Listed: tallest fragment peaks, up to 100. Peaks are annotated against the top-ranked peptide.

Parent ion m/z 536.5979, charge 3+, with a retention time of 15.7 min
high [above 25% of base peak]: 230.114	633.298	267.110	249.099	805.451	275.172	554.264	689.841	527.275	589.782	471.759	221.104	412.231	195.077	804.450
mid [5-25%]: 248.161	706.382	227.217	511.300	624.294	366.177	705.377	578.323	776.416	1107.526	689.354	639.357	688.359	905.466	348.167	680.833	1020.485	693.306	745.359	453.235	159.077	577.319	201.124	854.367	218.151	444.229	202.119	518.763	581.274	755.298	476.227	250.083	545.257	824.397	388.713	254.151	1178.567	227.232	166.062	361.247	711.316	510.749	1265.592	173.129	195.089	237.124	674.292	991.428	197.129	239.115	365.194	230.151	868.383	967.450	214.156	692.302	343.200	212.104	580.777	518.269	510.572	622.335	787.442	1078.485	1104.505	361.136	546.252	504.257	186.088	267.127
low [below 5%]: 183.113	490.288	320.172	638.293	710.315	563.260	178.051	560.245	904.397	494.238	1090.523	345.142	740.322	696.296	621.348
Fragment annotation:
- y2, 218.151
- y3, 275.172
- y4, 412.231
- y5, 511.300
- y6, 639.357
- y7, 776.416
- y7^2, 388.713
- y8, 905.466
- y8^2, 453.235
- y9, 1020.485
- y9^2, 510.749
- y10, 1107.526
- y10^2, 554.264
- y11, 1178.567
- y11^2, 589.782
- y12, 1265.592
- y12^2, 633.298
- y13^2, 689.841
- b2, 230.114
- b3, 343.200
- y2-17, 201.124
- y6-17, 622.335
- y8-18^2, 444.229
- y10-18^2, 545.257
- y11-18^2, 580.777
- y11-17^2, 581.274
- y12-18^2, 624.294
- y13-18^2, 680.833
- y14-17^2, 745.359
- b2-18, 212.104
- a2, 202.119
- internal SA, 159.077
- internal HG, 195.089
- internal SASD, 361.136
- internal HQV, 365.194
Sequence: TQLSASDEHQVHGAK - 99%
PTMs: none
Calculated monoisotopic mass: 1606.7699 Da
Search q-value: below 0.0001
Species: Danio rerio
Measured neutral mass: 1606.772 Da
Stretches of unproven order: T1-Q2, A14-K15
Probably mixed in: EHVQSELTK, charge 2, m/z 535.78; its peaks: y2 248.161, b2 267.110, y3 361.247, b3 366.177, y4 490.288, b4 494.238, y5 577.319, y6 705.377, b6 710.315, y7 804.450

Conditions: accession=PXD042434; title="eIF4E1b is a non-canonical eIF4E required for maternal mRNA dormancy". Organism: Danio rerio. The study asks how the germline-specific cap-binding protein eIF4E1b stores and represses maternal mRNAs in zebrafish. Interaction partners were identified by anti-GFP immunoprecipitation with mass spectrometry from oocytes and embryos expressing GFP-tagged eIF4E1b or eIF4E1c, with wild-type lysates as bead controls. TMT proteomics of embryo stages and proteomics of mutant gonads were also performed. Digested with trypsin. Fragmentation type: HCD.